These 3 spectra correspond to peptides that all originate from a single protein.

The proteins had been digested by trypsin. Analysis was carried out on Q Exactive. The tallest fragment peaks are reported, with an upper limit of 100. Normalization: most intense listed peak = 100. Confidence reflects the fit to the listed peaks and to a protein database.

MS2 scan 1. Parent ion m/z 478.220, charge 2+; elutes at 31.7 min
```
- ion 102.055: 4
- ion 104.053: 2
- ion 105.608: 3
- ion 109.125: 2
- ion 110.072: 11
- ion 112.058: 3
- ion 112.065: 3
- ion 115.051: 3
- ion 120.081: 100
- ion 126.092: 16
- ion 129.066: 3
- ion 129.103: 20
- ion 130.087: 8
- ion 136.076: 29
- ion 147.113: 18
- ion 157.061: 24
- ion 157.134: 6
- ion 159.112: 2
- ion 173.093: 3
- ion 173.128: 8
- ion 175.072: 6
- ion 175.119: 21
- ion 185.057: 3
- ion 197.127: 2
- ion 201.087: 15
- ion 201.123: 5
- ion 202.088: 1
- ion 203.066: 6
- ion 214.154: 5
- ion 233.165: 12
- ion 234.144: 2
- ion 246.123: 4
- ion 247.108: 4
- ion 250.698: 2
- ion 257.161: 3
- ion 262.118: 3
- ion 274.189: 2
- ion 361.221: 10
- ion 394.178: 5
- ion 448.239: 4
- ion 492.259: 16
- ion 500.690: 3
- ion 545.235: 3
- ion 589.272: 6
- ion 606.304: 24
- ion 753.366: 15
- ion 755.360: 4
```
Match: SDFNMSVR
Est. probability: 0.99
Interpreted peaks: 104.053 -> imm M, 120.081 -> imm F, 175.072 -> a2+, 175.119 -> y1+, 185.057 -> b2-H2O+, 203.066 -> b2+, 257.161 -> y2-NH3+, 262.118 -> int FN, 274.189 -> y2+, 361.221 -> y3+, 492.259 -> y4+, 589.272 -> y5-NH3+, 606.304 -> y5+, 753.366 -> y6+

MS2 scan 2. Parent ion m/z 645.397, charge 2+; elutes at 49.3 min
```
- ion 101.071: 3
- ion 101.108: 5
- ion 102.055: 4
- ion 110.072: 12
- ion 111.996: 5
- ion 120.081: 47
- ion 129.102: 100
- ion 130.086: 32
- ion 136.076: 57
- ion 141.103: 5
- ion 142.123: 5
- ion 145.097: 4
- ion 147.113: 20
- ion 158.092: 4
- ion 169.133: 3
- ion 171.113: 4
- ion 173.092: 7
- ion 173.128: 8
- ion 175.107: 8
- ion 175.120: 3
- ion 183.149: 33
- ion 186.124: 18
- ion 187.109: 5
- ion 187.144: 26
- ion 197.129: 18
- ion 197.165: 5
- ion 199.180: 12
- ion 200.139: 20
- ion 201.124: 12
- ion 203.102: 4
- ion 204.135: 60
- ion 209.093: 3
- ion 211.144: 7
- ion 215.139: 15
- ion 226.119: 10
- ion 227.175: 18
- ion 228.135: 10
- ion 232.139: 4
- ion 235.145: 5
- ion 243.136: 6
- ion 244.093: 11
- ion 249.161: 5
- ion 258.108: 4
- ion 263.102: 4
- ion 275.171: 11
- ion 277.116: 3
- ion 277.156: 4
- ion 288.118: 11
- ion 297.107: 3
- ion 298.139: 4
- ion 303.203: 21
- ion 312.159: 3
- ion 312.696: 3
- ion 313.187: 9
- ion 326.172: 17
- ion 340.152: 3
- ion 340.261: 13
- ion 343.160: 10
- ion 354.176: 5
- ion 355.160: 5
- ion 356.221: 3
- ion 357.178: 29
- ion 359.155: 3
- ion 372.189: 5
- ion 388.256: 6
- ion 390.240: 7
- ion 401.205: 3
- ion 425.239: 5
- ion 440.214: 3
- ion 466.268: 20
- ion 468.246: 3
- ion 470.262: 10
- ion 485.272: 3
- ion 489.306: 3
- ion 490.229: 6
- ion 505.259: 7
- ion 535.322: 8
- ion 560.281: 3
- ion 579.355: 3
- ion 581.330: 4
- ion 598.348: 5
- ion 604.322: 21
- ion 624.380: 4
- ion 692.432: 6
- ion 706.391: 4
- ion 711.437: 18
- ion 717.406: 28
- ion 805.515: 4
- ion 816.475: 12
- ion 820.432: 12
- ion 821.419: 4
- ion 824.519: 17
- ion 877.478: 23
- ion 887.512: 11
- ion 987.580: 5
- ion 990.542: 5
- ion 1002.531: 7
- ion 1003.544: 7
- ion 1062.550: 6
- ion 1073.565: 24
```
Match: KNELLLIYVGK
Est. probability: 0.99
Interpreted peaks: 101.108 -> a1+, 102.055 -> imm E, 129.102 -> y1-H2O+, 130.086 -> y1-NH3+, 136.076 -> imm Y, 147.113 -> y1+, 186.124 -> y2-H2O+, 187.109 -> y2-NH3+, 204.135 -> y2+, 226.119 -> b2-NH3+, 303.203 -> y3+, 340.261 -> int LLL, 354.176 -> b3-H2O+, 355.160 -> b3-NH3+, 356.221 -> b6++, 357.178 -> int NEL, 372.189 -> b3+, 390.240 -> int LIY, 466.268 -> y4+, 468.246 -> b4-NH3+, 470.262 -> int NELL, 485.272 -> b4+, 489.306 -> int LIYV, 535.322 -> b9-NH3++, 579.355 -> y5+, 581.330 -> b5-NH3+, 598.348 -> b5+, 692.432 -> y6+, 711.437 -> b6+, 805.515 -> y7+, 824.519 -> b7+, 987.580 -> b8+
Probable second peptide in the scan: ITADAVIVC(cam)IGR, 2+, precursor 644.36. Ions: 175.120 -> y1+, 215.139 -> b2+, 232.139 -> y2+, 401.205 -> b4+, 604.322 -> y5+, 717.406 -> y6+, 816.475 -> y7+, 887.512 -> y8+

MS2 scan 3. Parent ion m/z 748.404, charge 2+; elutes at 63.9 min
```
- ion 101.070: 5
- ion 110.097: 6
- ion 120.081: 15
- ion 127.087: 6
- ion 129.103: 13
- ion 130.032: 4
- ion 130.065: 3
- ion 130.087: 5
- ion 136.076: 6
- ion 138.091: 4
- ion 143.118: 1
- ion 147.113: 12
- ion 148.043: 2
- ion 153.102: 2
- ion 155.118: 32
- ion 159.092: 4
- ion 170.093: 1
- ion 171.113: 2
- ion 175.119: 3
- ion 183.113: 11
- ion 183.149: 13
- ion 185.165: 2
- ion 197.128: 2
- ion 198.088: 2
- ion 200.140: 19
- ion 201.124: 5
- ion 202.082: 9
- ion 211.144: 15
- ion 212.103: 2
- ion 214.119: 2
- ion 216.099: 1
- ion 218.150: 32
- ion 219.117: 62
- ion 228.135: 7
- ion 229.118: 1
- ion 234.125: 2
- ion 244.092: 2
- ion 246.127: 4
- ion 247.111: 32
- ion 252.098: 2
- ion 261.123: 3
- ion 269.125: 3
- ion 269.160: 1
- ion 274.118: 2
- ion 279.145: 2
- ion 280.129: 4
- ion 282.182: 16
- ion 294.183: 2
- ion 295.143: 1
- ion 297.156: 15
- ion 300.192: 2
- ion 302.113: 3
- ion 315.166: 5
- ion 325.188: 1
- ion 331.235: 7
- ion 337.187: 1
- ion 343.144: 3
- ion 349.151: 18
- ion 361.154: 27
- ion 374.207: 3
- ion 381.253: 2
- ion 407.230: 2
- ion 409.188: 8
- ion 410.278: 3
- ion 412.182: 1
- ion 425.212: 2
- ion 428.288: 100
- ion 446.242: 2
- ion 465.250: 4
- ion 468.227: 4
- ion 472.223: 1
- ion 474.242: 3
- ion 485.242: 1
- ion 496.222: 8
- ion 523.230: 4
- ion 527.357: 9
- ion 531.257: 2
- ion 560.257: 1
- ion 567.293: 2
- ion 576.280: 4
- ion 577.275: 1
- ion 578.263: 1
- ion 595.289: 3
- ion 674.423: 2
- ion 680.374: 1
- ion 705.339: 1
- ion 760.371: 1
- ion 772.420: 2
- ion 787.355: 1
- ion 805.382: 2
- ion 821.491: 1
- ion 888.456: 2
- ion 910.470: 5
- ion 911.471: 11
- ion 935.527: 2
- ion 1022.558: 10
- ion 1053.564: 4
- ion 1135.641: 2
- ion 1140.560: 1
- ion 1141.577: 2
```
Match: M(ox)VNISNFFVPLAK
Est. probability: 0.99
Interpreted peaks: 120.081 -> imm F, 129.103 -> y1-H2O+, 130.087 -> y1-NH3+, 147.113 -> y1+, 183.113 -> b2-CH4SO+, 183.149 -> int PL-CO, 197.128 -> int VP, 200.140 -> y2-H2O+, 201.124 -> y2-NH3+, 202.082 -> int SN, 211.144 -> int PL, 214.119 -> int VN, 218.150 -> y2+, 219.117 -> a2+, 228.135 -> int NI, 247.111 -> b2+, 282.182 -> int PLA, 295.143 -> int FF, 297.156 -> b3-CH4SO+, 315.166 -> int NIS, 331.235 -> y3+, 343.144 -> b3-H2O+, 349.151 -> int SNF, 361.154 -> b3+, 381.253 -> int VPLA, 409.188 -> int NFF, 410.278 -> y4-H2O+, 428.288 -> y4+, 446.242 -> a4+, 474.242 -> b4+, 496.222 -> int SNFF, 527.357 -> y5+, 674.423 -> y6+, 821.491 -> y7+, 935.527 -> y8+, 1022.558 -> y9+, 1135.641 -> y10+

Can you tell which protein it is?
Uncharacterized protein (TPE_0042, S5ZR86, Treponema pedis).

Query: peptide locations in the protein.
MVNISNFFVPLAK (1-13), SDFNMSVR (15-22), KNELLLIYVGK (131-141).

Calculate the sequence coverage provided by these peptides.
In residues: 32 of 349, or 9%.